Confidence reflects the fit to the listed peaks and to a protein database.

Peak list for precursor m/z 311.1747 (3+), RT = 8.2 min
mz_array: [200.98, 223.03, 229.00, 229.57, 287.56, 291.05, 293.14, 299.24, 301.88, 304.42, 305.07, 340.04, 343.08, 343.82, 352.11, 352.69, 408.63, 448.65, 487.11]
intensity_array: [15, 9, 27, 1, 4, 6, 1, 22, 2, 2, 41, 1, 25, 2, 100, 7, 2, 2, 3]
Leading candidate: DLEEVKAK
Reliability: 0.98
Close rivals: -
Modified residues: none; Monoisotopic mass: 930.5022 Da; Intensity explained: 83%; Bond coverage: 4 of 7; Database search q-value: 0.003; Observed mass: 930.502 Da; Order not shown by the fragments: V5-K8
Matched peaks: {"a(2) or y(2)-17": 200.98, "y(4)(2+)": 223.03, "b(2)": 229.00, "y(5)(2+)": 287.56, "parent-18(3+)": 305.07, "y(6)-18(2+)": 343.08, "y(6)(2+)": 352.11, "y(7)(2+)": 408.63, "b(4)": 487.11}

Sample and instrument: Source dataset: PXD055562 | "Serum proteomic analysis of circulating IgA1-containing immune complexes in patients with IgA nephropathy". Material from Homo sapiens was analysed. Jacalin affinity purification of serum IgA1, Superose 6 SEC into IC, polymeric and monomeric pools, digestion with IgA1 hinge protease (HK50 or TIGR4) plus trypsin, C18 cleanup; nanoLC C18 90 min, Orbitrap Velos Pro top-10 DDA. Digestion: trypsin. Spectra were acquired on LTQ Orbitrap Velos. The fragment scans are low resolution (about ±0.5 m/z).